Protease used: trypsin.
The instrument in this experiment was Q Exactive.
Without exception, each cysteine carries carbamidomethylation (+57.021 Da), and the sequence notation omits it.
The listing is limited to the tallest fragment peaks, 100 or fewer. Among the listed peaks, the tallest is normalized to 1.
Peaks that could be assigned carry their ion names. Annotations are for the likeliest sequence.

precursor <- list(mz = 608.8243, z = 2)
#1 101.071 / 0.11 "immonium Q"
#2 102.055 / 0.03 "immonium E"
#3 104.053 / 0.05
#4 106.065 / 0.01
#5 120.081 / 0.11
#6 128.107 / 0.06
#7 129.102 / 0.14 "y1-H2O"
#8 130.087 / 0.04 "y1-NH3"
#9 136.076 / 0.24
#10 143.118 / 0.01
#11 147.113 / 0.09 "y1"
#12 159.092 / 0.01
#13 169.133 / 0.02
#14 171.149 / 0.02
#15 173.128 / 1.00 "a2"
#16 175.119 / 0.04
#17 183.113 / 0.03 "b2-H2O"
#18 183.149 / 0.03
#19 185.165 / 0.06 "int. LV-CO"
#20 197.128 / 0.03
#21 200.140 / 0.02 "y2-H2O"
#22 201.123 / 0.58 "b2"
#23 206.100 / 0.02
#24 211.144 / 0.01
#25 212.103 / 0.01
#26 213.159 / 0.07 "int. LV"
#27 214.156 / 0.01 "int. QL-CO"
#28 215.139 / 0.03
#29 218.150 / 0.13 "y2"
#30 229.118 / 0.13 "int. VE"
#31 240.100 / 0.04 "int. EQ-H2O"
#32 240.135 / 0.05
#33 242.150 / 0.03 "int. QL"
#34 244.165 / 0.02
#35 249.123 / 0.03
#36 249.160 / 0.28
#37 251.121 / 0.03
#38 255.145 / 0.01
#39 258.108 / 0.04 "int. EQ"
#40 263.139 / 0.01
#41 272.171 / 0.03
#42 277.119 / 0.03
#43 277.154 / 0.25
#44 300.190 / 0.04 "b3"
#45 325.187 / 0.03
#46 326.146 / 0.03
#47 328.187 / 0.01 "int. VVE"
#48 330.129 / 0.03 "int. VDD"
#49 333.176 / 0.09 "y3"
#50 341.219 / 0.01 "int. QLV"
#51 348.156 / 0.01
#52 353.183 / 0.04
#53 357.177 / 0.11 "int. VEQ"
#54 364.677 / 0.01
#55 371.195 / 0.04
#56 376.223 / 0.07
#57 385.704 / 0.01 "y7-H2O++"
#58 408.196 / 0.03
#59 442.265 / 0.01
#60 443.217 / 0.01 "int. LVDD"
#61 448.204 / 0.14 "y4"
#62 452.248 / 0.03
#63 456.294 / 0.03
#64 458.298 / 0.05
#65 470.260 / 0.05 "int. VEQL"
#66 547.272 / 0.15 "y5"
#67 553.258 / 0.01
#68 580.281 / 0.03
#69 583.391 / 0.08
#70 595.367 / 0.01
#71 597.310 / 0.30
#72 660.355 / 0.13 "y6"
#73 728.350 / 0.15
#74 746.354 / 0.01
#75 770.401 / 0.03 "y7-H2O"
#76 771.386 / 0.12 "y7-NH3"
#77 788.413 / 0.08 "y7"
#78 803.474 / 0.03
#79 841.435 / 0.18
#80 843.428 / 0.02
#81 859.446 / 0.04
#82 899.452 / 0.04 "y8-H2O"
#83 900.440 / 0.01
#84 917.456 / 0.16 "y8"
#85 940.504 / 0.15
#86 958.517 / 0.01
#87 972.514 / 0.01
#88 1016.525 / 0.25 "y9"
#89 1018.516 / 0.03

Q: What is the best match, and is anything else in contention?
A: TVVEQLVDDAK, 0.99

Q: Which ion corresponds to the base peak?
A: Ion a2 is the peak at m/z 173.128: the first 2 residues (TV), charge 1+, minus CO.

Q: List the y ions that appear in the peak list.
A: y1, y2, y3, y4, y5, y6, y7, y8 and y9.

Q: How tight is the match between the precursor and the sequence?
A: We calculate m/z 608.8246, so the error is -0.5 ppm.

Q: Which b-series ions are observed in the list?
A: b2 and b3.